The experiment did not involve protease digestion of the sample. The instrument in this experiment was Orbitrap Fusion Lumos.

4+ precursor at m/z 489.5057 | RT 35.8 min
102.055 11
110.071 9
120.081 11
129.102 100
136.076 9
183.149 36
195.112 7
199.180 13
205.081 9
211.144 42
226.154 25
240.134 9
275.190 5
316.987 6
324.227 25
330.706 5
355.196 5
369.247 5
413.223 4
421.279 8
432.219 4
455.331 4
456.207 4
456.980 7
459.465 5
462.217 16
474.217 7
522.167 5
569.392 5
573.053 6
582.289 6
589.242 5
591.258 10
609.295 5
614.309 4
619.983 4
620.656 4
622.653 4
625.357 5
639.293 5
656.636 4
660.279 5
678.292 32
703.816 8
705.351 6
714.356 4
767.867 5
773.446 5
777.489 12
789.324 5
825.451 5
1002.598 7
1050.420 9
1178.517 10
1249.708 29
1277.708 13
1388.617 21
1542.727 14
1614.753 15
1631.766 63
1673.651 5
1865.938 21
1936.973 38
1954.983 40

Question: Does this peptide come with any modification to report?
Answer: No modification to report.

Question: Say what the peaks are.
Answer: 1631.766 [y(14)]; 211.144 [b(2)]; 1954.983 [p]; 183.149 [a(2)]; 678.292 [y(6)]; 1249.708 [a(11)]; 324.227 [b(3)]; 226.154 [PK internal]; 1865.938 [b(16)]; 1388.617 [y(12)-H2O]; 462.217 [y(4)]; 1614.753 [y(14)-NH3]; 1277.708 [b(11)]; 777.489 [b(7)]; 102.055 [Imm-E]; 1178.517 [y(10)]; 591.258 [y(5)]; 1050.420 [y(9)]; 205.081 [y(2)]; 421.279 [b(4)]; 703.816 [y(12)^2]; 474.217 [ESEK internal]; 1002.598 [b(9)-NH3]; 582.289 [y(15)^3]; 355.196 [PKE internal]; 660.279 [y(6)-H2O]; 275.190 [b(5)^2]; 789.324 [y(7)-H2O]; 767.867 [y(13)^2]; 330.706 [b(6)-H2O^2]; 639.293 [y(11)^2]; 622.653 [b(16)^3]; 619.983 [y(16)^3]

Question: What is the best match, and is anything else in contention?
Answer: PLLPKEVKNEESEKEDA (prob. 0.99)

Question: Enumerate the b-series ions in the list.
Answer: b2, b3, b4, b5, b7, b11 and b16.

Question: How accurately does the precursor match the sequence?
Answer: Calculated m/z 489.5047 implies an error of +2.1 ppm.